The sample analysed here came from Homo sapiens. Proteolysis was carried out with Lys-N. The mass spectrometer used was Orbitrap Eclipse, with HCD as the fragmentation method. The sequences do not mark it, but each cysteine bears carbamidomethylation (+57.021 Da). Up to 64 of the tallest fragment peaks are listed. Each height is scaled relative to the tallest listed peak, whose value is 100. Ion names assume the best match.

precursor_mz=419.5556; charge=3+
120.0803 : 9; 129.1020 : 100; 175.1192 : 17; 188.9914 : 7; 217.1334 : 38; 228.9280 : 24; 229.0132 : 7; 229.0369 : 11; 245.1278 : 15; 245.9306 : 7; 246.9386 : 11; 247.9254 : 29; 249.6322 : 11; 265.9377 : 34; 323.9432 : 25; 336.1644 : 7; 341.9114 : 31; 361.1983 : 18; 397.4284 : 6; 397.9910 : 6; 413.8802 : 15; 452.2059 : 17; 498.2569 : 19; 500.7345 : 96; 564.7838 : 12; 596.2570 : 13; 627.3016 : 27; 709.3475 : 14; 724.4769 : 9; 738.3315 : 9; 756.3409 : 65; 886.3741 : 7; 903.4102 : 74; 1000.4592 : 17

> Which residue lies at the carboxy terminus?
Residue: arginine (R).

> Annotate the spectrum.
120.08 imm(F) | 129.10 b2(2+) | 175.12 y1 | 217.13 PF-CO internal | 245.13 PF internal | 249.63 y3(2+) | 361.20 y2 | 413.88 precursor-NH3(3+) | 452.21 y6(2+) | 498.26 y3 | 500.73 y7(2+) | 564.78 y8(2+) | 627.30 y4 | 738.33 y5-H2O | 756.34 y5 | 903.41 y6 | 1000.46 y7

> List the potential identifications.
- KKPFEEHWR 99%

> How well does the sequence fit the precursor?
The theoretical m/z is 419.5560, which gives an error of -1.0 ppm.